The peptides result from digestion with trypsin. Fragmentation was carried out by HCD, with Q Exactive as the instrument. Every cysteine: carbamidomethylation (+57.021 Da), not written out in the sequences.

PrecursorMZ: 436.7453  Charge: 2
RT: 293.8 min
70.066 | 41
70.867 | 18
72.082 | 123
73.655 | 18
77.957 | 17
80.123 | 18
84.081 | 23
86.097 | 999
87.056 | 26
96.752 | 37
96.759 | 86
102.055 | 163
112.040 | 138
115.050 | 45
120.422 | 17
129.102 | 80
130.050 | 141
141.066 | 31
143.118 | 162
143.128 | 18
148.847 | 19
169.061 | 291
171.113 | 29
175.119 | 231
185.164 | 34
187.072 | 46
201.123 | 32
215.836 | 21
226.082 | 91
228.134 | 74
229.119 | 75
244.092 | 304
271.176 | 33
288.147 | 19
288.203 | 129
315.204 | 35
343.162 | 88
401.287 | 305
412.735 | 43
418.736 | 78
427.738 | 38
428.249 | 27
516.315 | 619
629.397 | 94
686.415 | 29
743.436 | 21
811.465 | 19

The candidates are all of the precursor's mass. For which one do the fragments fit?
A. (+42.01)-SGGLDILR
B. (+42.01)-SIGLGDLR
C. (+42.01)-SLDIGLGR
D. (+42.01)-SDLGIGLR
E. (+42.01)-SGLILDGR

A: (+42.01)-SGGLDILR. Tally of matched b and y ions: 11 for A, 4 for B, 3 for C, 4 for D and 5 for E.

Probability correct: 0.99
Assignments: 86.097: Imm-L/I, 87.056: internal GG-CO, 102.055: a1, 115.050: internal GG, 130.050: b1, 143.118: internal GL-CO, 169.061: b2-H2O, 171.113: internal GL, 175.119: y1, 187.072: b2, 201.123: internal LD-CO, 226.082: b3-H2O, 228.134: internal GGL, 229.119: internal LD, 244.092: b3, 271.176: y2-NH3, 288.203: y2, 315.204: y5^2, 343.162: internal GGLD, 401.287: y3, 427.738: prec-H2O^2, 516.315: y4, 629.397: y5, 686.415: y6, 743.436: y7